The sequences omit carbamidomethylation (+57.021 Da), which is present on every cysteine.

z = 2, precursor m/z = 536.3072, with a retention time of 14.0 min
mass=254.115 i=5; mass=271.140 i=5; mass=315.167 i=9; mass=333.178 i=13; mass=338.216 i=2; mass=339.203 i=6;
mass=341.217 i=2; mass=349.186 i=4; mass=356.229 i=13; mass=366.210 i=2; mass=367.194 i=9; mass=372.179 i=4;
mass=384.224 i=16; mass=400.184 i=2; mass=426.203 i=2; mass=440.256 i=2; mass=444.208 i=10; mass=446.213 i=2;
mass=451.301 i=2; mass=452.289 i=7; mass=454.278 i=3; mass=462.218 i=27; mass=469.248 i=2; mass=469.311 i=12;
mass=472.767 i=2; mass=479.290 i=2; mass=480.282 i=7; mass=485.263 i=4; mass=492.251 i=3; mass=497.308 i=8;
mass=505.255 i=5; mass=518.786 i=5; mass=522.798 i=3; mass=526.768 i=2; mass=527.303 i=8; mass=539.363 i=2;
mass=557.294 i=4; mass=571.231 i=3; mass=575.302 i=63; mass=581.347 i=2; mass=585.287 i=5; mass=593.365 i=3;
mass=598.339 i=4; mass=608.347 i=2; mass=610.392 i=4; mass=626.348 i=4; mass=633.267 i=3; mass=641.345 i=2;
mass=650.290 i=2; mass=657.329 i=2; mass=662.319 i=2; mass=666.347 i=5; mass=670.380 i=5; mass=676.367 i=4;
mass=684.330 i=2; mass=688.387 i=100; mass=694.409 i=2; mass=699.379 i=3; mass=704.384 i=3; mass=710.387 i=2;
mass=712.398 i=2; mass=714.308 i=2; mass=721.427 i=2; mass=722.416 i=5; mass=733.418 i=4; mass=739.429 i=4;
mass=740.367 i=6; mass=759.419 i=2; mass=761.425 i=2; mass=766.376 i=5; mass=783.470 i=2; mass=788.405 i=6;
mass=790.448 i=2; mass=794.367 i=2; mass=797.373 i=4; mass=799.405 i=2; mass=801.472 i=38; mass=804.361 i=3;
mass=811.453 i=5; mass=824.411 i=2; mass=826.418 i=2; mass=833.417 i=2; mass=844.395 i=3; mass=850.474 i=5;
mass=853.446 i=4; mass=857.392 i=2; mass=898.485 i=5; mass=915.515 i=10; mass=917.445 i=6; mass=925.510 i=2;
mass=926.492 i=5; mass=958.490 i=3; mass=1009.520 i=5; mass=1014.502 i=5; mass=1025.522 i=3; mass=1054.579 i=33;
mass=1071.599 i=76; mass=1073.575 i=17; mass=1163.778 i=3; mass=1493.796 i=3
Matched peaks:
| m/z | ion |
|---|---|
| 254.115 | b2-NH3 |
| 271.140 | b2 |
| 315.167 | y3-H2O |
| 333.178 | y3 |
| 341.217 | internal NII |
| 356.229 | a3 |
| 366.210 | b3-H2O |
| 367.194 | b3-NH3 |
| 372.179 | internal LEE |
| 384.224 | b3 |
| 444.208 | y4-H2O |
| 462.218 | y4 |
| 469.311 | a4 |
| 480.282 | b4-NH3 |
| 485.263 | internal ILEE |
| 497.308 | b4 |
| 527.303 | prec-H2O^2 |
| 557.294 | y5-H2O |
| 575.302 | y5 |
| 593.365 | b5-NH3 |
| 610.392 | b5 |
| 670.380 | y6-H2O |
| 688.387 | y6 |
| 721.427 | b6-H2O |
| 739.429 | b6 |
| 801.472 | y7 |
| 850.474 | b7-H2O |
| 898.485 | y8-NH3 |
| 915.515 | y8 |
| 1071.599 | prec |
Peptide call: [Formyl]-KNIILEEGK
Conf.: fair
Close rivals: K[Formyl]NIILEEGK [speculative]
Species: Mus musculus
Precursor neutral mass: 1070.600 Da

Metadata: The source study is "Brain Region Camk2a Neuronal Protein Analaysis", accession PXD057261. The biological source of the sample is Mus musculus. Recorded for this sample: extract: BONCAT-labelled protein enrichment (DBCO beads). Digestion of the proteins employed trypsin. The measurements were made on timsTOF Pro.